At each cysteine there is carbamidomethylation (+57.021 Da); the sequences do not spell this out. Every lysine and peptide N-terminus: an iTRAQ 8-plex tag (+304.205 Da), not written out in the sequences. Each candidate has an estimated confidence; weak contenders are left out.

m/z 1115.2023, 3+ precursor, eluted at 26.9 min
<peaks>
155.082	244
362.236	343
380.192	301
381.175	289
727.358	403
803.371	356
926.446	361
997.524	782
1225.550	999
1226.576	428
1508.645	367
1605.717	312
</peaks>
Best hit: GPP(+15.99)GPP(+15.99)GTPGPQGFTGPPGEP(+15.99)GEAGAPGPM(+15.99)GPR - 0.20; alternatively GP(+15.99)P(+15.99)GPPGTPGPQGFTGPPGEP(+15.99)GEAGAP(+15.99)GPMGPR - 0.10
Measured neutral mass: 3342.585 Da
Peak assignments (top candidate):
155.08 GP internal
362.24 b1
380.19 PGPQ internal
381.18 P(+15.99)GPP(+15.99) internal
727.36 y7
803.37 y17++
926.45 y10
997.52 b8
1225.55 y13
1605.72 y17

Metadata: The biological material was derived from Ctenopharyngodon idella. Cleavage enzyme: trypsin. The peptides were measured on Q Exactive.